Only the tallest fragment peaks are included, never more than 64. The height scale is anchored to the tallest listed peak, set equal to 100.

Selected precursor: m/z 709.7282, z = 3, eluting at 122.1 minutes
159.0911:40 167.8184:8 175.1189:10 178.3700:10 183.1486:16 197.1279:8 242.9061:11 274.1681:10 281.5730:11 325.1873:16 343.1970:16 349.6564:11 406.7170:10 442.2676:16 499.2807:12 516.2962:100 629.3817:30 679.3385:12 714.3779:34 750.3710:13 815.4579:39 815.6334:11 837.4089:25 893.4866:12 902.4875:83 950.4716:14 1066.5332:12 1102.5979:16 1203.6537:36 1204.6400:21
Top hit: ITQVGSQPITSISWLPMLR
Conf.: 99%
Runners-up: none found
Formula: C96H159N25O27S
Precursor error: +3.3 ppm
Intensity explained: 67%
Bonds covered: 10 of 18
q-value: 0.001
Precursor neutral mass: 2126.163 Da
Matched peaks:
159.0911 40 Imm-W
167.8184 8 ?
175.1189 10 y1
178.3700 10 ?
183.1486 16 ?
197.1279 8 b2-H2O
242.9061 11 ?
274.1681 10 ?
281.5730 11 ?
325.1873 16 b3-H2O
343.1970 16 b3
349.6564 11 ?
406.7170 10 ?
442.2676 16 b4
499.2807 12 ?
516.2962 100 y4
629.3817 30 y5
679.3385 12 ?
714.3779 34 b7
750.3710 13 ?
815.4579 39 y6
815.6334 11 ?
837.4089 25 ?
893.4866 12 ?
902.4875 83 y7
950.4716 14 ?
1066.5332 12 ?
1102.5979 16 y9
1203.6537 36 y10
1204.6400 21 ?

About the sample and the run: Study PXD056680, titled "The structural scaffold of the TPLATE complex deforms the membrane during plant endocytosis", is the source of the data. This one is from Arabidopsis thaliana. Digestion of the proteins employed trypsin.